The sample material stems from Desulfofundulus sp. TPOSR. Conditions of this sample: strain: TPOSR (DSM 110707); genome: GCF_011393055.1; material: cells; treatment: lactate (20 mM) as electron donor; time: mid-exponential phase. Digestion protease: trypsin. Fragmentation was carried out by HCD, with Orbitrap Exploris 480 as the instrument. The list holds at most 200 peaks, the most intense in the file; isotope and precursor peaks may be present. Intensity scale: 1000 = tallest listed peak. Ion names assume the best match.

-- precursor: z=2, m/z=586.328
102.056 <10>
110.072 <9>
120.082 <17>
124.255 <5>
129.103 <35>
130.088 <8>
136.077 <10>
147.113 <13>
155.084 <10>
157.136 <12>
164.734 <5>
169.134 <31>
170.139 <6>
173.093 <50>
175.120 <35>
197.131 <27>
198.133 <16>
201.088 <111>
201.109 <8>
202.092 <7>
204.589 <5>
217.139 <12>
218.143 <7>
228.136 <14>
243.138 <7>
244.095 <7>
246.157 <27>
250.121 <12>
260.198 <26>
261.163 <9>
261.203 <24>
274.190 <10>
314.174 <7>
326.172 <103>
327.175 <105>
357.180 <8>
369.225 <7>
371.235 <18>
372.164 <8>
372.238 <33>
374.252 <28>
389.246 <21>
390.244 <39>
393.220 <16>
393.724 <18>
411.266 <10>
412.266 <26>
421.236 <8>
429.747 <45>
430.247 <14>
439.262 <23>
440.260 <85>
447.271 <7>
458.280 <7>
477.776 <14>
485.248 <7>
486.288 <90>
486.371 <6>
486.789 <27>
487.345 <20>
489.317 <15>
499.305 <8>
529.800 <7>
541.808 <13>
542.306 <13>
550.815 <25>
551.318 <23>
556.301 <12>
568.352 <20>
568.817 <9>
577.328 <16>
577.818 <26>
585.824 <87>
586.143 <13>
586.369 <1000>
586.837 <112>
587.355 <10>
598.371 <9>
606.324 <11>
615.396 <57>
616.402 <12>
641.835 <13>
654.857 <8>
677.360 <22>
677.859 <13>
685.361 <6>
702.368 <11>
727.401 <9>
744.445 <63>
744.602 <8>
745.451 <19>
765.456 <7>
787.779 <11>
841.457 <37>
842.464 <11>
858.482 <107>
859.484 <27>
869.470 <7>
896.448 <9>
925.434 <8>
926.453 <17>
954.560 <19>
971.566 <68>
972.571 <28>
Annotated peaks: y1 = 175.120, y2 = 246.157, y3 = 374.252, y5 = 615.396, y6 = 744.445, y7 = 858.482, y7 2+ = 429.747, y8 = 971.566, y8 2+ = 486.288, y9 2+ = 550.815, b2 = 201.088, b3 = 314.174, y5-NH3 = 598.371, y7-NH3 = 841.457, y7-NH3 2+ = 421.236, y8-NH3 2+ = 477.776, y9-H2O 2+ = 541.808, a2 = 173.093, parent-H2O 2+ = 577.328, parent-NH3 2+ = 577.818, internal-LN = 228.136, internal-NE = 244.095, internal-ELN = 357.180, immonium E = 102.056, b2 iso1 = 202.092, y7 2+ iso1 = 430.247, y8 2+ iso1 = 486.789, y9-H2O 2+ iso1 = 542.306, y9 2+ iso1 = 551.318, y5 iso1 = 616.402, y6 iso1 = 745.451, y7-NH3 iso1 = 842.464, y7 iso1 = 859.484, y8 iso1 = 972.571
Best hit: AELNEQIKAR
Confidence in the match: secure
Next best: none close
Modifications: none | Molecular formula: C49H86N16O17 | Bonds covered: 8 of 9 | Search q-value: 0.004 | Precursor neutral mass: 1170.641 Da | Specificity: one end was not made by the enzyme